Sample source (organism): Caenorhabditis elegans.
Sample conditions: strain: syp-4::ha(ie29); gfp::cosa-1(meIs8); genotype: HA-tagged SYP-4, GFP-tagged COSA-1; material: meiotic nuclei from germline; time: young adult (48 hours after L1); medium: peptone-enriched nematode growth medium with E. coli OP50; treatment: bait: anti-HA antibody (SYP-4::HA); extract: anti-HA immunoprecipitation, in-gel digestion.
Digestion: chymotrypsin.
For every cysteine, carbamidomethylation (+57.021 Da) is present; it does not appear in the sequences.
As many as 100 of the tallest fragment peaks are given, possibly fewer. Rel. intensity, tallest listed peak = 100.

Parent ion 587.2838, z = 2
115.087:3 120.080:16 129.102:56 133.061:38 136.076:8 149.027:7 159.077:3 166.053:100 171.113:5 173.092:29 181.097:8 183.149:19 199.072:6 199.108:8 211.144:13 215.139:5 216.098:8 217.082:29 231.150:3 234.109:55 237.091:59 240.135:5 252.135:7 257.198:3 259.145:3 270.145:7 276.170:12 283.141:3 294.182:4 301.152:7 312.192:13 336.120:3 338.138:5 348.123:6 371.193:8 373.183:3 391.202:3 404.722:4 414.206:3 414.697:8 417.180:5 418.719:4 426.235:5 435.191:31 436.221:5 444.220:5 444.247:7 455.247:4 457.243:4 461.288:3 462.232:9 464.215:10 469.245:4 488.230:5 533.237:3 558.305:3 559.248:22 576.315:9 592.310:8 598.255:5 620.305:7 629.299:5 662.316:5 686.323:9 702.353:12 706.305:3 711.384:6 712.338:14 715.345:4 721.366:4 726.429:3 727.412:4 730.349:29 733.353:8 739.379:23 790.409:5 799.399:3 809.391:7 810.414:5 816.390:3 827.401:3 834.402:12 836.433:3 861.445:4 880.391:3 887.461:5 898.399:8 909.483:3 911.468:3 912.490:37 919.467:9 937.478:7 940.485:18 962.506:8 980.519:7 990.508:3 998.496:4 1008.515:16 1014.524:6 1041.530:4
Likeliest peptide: FKKGDYPTAM(+15.99)
Confidence: confident, 99%
PTMs: oxidation on M10
Formula: C53H80N12O16S
Calculated mass: 1172.5536 Da
Precursor mass error: -0.5 ppm
Intensity explained: 42%
Bonds covered: 7 of 9
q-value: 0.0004
Measured neutral mass: 1172.553 Da
Termini: one end was not made by the enzyme
Order taken from the database: F1-K2, K3-G4
Annotated peaks: 166.053 [y1], 237.091 [y2], 338.138 [y3], 435.191 [y4], 598.255 [y5], 898.399 [y8], 276.170 [b2], 461.288 [b4], 576.315 [b5], 739.379 [b6], 836.433 [b7], 418.719 [b7^2+], 937.478 [b8], 469.245 [b8^2+], 1008.515 [b9], 173.092 [y2-CH4SO], 371.193 [y4-CH4SO], 417.180 [y4-H2O], 706.305 [y7-CH4SO], 834.402 [y8-CH4SO], 880.391 [y8-H2O], 259.145 [b2-NH3], 558.305 [b5-H2O], 721.366 [b6-H2O], 919.467 [b8-H2O], 990.508 [b9-H2O], 711.384 [a6], 909.483 [a8], 980.519 [a9], 252.135 [int. PTA-H2O], 270.145 [int. PTA], 301.152 [int. KGD], 336.120 [int. GDY], 464.215 [int. KGDY], 120.080 [immonium F], 136.076 [immonium Y]